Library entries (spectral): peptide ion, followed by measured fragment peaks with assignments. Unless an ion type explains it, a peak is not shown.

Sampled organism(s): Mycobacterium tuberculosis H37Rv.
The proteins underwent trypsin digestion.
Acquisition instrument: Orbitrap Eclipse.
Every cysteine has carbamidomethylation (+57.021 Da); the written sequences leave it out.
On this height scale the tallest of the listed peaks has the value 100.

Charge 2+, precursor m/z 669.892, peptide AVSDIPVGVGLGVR
1. 143.12 (16.2%) a2
2. 171.11 (10.3%) b2
3. 175.12 (6.7%) y1
4. 187.11 (2.2%) int. VS
5. 201.12 (6.0%) int. DI-CO
6. 229.12 (3.0%) int. DI
7. 254.15 (1.9%) int. PVG
8. 258.14 (2.3%) b3
9. 316.15 (6.7%) int. SDI
10. 353.22 (1.9%) int. PVGV
11. 355.16 (5.2%) b4-H2O
12. 373.17 (16.9%) b4
13. 427.27 (4.3%) y9²⁺
14. 501.31 (5.1%) y5
15. 657.41 (8.9%) y7
16. 756.48 (6.5%) y8
17. 836.50 (3.5%) y9-NH3
18. 853.53 (100.0%) y9
19. 966.61 (4.8%) y10
20. 1081.64 (3.8%) y11
21. 1168.67 (10.6%) y12
Est. probability: 0.99